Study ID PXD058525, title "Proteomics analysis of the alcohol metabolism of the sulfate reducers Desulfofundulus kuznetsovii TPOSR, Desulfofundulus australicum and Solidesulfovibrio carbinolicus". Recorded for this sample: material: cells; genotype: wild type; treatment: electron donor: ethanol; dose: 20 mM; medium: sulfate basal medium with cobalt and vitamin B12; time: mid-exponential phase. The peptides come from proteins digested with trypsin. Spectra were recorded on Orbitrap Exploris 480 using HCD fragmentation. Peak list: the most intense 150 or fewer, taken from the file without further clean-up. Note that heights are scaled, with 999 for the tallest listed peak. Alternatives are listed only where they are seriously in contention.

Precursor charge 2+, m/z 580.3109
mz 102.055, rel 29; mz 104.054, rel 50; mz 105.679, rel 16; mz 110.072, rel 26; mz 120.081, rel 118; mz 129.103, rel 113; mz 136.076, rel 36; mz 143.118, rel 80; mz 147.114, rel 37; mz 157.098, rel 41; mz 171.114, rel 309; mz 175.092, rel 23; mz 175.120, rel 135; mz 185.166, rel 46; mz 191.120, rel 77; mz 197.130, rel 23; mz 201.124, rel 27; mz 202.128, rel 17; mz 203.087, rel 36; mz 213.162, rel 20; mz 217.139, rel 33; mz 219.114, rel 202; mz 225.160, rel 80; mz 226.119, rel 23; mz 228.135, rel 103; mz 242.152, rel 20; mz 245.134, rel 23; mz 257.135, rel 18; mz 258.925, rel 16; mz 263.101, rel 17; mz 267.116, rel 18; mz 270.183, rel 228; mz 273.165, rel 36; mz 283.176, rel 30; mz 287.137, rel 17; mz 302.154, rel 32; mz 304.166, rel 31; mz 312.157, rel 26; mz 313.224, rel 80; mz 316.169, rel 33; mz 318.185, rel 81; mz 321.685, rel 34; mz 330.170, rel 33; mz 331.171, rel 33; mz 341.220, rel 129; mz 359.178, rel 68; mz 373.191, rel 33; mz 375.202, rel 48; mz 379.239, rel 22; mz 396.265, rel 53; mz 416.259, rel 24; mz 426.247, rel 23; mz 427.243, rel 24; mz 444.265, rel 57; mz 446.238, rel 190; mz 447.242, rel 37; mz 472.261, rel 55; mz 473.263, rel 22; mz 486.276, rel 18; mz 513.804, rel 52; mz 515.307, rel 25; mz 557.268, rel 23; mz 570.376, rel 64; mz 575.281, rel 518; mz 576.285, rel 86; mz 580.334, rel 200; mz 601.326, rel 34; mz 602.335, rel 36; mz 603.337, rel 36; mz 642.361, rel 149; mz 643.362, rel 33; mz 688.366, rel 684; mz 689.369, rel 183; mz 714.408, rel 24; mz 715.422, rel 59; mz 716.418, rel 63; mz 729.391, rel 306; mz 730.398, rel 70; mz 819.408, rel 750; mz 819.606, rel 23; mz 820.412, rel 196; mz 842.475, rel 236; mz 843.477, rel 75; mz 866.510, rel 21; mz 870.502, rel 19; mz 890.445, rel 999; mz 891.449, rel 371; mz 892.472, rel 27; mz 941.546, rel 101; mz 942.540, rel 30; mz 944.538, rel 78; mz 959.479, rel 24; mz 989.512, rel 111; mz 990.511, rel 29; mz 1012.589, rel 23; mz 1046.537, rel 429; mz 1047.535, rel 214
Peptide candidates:
1. IGVAMIEAAER	0.90
PTMs: none | Formula: C49H86N14O16S | Calculated mass: 1158.6067 Da | Error: +0.5 ppm | Matched intensity: 68% | Cleavages seen: 10 of 10 | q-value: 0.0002 | Neutral mass: 1158.607 Da | Order taken from the database: none
Interpreted peaks: 175.120 [y_1] | 304.166 [y_2] | 375.202 [y_3] | 446.238 [y_4] | 575.281 [y_5] | 688.366 [y_6] | 819.408 [y_7] | 890.445 [y_8] | 989.512 [y_9] | 1046.537 [y_10] | 171.114 [b_2] | 270.183 [b_3] | 341.220 [b_4] | 472.261 [b_5] | 287.137 [y_2-NH3] | 557.268 [y_5-H2O] | 143.118 [a_2] | 313.224 [a_4] | 444.265 [a_5] | 129.103 [int(GV-CO)] | 157.098 [int(GV)] | 175.092 [int(AM-CO)] | 203.087 [int(AM)] | 217.139 [int(MI-CO)] | 228.135 [int(GVA)] | 245.134 [int(MI)] | 302.154 [int(VAM)] | 316.169 [int(AMI)] | 359.178 [int(GVAM)] | 102.055 [imm(E)] | 104.054 [imm(M)] | 447.242 [y_4 M+1] | 473.263 [b_5 M+1] | 576.285 [y_5 M+1] | 689.369 [y_6 M+1] | 820.412 [y_7 M+1] | 891.449 [y_8 M+1] | 990.511 [y_9 M+1] | 1047.535 [y_10 M+1]